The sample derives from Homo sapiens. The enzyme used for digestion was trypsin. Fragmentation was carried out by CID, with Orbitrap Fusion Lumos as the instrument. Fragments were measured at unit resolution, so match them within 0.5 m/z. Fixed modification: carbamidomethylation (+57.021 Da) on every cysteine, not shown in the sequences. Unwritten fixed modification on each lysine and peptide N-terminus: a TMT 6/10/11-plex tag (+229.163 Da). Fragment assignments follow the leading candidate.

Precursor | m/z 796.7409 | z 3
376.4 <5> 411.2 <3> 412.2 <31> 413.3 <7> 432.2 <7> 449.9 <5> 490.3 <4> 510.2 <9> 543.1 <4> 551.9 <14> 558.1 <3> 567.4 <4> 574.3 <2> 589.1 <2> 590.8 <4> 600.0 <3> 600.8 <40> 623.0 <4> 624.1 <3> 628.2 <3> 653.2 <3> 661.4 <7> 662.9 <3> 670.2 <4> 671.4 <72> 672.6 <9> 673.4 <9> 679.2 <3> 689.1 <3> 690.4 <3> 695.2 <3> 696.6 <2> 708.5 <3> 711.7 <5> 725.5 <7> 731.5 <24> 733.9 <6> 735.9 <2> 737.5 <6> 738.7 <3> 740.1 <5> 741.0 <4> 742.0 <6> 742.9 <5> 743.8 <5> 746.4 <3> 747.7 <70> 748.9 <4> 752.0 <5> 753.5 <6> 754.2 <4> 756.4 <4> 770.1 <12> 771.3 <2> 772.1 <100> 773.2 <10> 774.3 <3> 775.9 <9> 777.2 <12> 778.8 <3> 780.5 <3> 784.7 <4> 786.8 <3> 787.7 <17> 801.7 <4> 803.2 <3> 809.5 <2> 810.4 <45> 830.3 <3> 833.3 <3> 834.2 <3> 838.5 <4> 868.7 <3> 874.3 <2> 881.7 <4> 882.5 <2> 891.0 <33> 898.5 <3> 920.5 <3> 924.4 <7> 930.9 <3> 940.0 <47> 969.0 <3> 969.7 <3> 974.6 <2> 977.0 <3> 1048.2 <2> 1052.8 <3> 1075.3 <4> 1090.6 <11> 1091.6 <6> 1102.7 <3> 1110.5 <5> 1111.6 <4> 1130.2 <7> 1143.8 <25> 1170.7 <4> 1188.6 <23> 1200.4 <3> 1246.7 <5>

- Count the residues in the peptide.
  Peptide length = 18 residues.

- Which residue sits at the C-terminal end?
  Lysine, K.

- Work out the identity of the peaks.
  574.3 y3 +PTK, 671.4 y4 +P, 838.5 y5 +S[Phospho], 600.8 y8^2 +PHQ, 940.0 y16^2, 510.2 b2 +LS[Phospho], 1188.6 b10, 775.9 b13^2 +PHQ, 1102.7 y8-H3PO4, 551.9 y8-H3PO4^2, 412.2 b2-H3PO4, 920.5 b8-H3PO4, 1090.6 b10-H3PO4, 662.9 b12-H3PO4^2, 810.4 b14-H3PO4^2, 891.0 y16-H3PO4^2 or y15^2, 413.3 b2-H3PO4 M+1, 672.6 y4 M+1, 1091.6 b10-H3PO4 M+1

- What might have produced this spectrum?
  - LS[Phospho]PPVASGGIPHQS[Phospho]PPTK [85%]
- LSPPVAS[Phospho]GGIPHQS[Phospho]PPTK [10%]
The site of the modification is ambiguous.